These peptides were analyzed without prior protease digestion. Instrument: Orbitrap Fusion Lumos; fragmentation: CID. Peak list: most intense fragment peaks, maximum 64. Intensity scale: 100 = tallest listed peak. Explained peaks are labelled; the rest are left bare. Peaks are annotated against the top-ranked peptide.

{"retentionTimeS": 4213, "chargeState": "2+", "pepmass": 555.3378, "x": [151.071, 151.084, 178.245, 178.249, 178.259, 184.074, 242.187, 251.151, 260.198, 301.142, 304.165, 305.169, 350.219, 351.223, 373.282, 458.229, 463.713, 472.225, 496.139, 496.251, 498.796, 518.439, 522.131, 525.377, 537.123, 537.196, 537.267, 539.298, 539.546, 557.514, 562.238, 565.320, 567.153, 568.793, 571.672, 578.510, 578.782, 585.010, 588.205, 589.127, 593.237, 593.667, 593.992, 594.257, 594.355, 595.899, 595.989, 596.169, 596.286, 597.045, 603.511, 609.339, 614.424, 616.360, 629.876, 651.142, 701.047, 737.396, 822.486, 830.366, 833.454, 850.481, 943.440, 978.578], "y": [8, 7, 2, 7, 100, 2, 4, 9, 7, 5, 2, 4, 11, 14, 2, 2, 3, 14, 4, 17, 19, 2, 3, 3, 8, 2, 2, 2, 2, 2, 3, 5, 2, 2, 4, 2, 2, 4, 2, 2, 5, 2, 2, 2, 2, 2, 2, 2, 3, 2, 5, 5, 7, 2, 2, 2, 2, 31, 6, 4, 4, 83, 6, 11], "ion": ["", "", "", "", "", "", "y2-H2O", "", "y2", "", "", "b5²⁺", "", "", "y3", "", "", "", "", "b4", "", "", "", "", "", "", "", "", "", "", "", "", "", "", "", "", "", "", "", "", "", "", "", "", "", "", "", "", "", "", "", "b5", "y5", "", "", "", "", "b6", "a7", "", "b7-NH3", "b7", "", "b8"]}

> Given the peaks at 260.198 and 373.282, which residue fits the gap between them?
The two peaks differ by 113.084; this matches leucine or isoleucine (L/I), residue mass 113.084.

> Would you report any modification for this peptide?
Yes, cyclisation to pyroglutamate on the N-terminus.

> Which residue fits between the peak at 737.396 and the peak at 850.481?
The interval measures 113.085 and matches leucine or isoleucine (L/I), residue mass 113.084.

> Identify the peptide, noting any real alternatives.
- [Gln->pyro-Glu]-QRLDLQIKL [confident, 99%]

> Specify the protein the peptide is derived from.
LysM and putative peptidoglycan-binding domain-containing protein 2 (LYSMD2, Q8IV50), residues 181 to 189.

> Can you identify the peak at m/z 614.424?
The peak at m/z 614.424 is y5: the last 5 residues (LQIKL), charge 1+.